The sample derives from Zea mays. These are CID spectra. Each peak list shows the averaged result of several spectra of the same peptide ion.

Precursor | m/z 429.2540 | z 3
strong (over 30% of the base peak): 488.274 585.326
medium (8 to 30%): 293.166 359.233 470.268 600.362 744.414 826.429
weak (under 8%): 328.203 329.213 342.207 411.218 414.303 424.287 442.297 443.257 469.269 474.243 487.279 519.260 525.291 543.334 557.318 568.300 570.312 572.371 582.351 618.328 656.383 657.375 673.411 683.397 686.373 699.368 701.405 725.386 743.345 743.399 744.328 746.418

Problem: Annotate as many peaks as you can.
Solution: 293.166 (y5++), 329.213 (b3), 342.207 (y3-NH3), 359.233 (y3), 411.218 (internal PEAI), 414.303 (a4), 424.287 (b4-H2O), 442.297 (b4), 470.268 (y4-H2O), 488.274 (y4), 543.334 (b5), 568.300 (y5-NH3), 570.312 (y11-H2O++), 572.371 (a6), 582.351 (b6-H2O), 585.326 (y5), 600.362 (b6), 673.411 (a7), 683.397 (b7-H2O), 686.373 (y6), 701.405 (b7), 725.386 (y7-H2O), 743.399 (y7), 826.429 (y8-H2O)

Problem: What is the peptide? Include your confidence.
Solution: KVTITGTPEAIR, firm

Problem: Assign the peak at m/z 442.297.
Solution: At m/z 442.297 the ion is b4, which denotes the first 4 residues (KVTI), charge 1+.